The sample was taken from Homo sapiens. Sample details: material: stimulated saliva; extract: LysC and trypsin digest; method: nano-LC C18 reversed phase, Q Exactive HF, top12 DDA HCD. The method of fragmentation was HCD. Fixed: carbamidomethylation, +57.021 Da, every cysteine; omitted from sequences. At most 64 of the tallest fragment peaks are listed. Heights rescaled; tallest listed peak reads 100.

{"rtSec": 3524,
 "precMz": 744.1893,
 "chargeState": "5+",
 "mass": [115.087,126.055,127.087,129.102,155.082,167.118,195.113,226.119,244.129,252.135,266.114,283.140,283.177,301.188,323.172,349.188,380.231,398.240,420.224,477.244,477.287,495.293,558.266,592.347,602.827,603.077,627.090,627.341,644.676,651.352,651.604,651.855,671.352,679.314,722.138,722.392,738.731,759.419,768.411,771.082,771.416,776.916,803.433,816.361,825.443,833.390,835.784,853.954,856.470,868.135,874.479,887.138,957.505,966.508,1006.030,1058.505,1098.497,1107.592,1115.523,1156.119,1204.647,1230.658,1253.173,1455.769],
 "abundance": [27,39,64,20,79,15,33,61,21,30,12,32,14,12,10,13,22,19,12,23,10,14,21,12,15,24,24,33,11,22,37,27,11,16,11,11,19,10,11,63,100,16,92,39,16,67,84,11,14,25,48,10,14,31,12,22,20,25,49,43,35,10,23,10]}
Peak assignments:
771.416  y24+++ isotope
803.433  y25+++
835.784  y26+++
155.082  b2
833.390  b9
127.087  a2
771.082  y24+++
226.119  PQ internal
1115.523  b12
874.479  y9
1156.119  y24++
816.361  b9-NH3
1204.647  y25++
195.113  PP internal
283.140  PQG internal
966.508  y20++
252.135  b3
868.135  y27+++
1107.592  y23++
1253.173  y26++
477.244  b5
380.231  y4-H2O
1058.505  b11
1098.497  b12-NH3
129.102  y1-H2O
738.731  y23+++
398.240  y4
825.443  y17++
776.916  y16++
167.118  PP-CO internal
495.293  y5
283.177  y3-H2O
349.188  b4
592.347  y6
301.188  y3
420.224  PPPQ internal
853.954  y18++
644.676  y20+++
671.352  y14-NH3++
323.172  PPQ internal
887.138  y28+++
1455.769  y15
1230.658  y13
Top hit: GPPPQGGNQPQGPPPPPGKPQGPPPQGGNKPQGPPPPGK
How sure: 98%
Precursor neutral mass: 3715.910 Da | Residues whose order the peaks leave open: G1-P2, G6-Q9, P10-Q11, P17-K19, P20-Q21, P25-Q26, G27-K30, P31-G33, P37-K39